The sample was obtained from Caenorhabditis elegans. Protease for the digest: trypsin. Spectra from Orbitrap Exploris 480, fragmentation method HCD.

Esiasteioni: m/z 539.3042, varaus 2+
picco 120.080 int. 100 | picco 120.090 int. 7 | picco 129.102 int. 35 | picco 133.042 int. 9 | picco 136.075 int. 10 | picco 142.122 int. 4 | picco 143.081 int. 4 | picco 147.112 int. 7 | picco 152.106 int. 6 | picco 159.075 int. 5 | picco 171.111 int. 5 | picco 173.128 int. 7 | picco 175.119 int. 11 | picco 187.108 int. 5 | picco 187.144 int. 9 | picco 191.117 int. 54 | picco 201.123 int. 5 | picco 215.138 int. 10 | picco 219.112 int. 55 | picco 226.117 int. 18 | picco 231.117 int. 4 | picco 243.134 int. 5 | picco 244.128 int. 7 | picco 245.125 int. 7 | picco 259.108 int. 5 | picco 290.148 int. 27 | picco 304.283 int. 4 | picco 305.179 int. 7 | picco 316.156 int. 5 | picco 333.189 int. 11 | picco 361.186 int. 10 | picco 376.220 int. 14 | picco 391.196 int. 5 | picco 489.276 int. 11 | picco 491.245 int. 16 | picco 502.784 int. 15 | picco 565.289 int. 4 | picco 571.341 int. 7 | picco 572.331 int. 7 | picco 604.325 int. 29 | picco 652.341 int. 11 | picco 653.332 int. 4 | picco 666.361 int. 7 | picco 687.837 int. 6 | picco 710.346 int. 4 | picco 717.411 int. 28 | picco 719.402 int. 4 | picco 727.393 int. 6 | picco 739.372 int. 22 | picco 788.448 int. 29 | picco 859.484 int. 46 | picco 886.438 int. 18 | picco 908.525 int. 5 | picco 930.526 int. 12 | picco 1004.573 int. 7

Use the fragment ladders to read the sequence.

In neutral form, the 2+ precursor at m/z 539.3042 has a mass of 1076.594 Da.

Beginning at water plus a proton (19.018), read the y ions from the C-terminus:
y1 147.112: +128.094 = K
y3 305.179: +158.067 = a gap that fits A + S, or G + T (order open)
y4 376.220: +71.041 = A
y5 491.245: +115.025 = D
y6 604.325: +113.080 = L/I
y7 717.411: +113.086 = L/I
y8 788.448: +71.037 = A
y9 859.484: +71.036 = A
y10 930.526: +71.042 = A
Remainder from the last y ion to MH+: 147.08 = F

The b ladder begins at 1.007 (a proton) and is read from the N-terminus:
b2 219.112: +218.105 = a gap that fits A + F (order open)
b3 290.148: +71.036 = A
b4 361.186: +71.038 = A

From these steps alone: FAAALLDA<gap 158.067>K. Each L may be isoleucine.

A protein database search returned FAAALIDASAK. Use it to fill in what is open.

Gap 158.067 -> SA (158.069)
The whole peptide comes to 1076.587 Da, against 1076.594 measured.

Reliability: highly likely
Interpreted peaks: y1 = 147.112, y3 = 305.179, y4 = 376.220, y5 = 491.245, y6 = 604.325, y7 = 717.411, y8 = 788.448, y9 = 859.484, y10 = 930.526, b2 = 219.112, b3 = 290.148, b4 = 361.186, y1-H2O = 129.102, y2-NH3 = 201.123, a2 = 191.117, a4 = 333.189, internal AA = 143.081, internal AS = 159.075, imm F = 120.080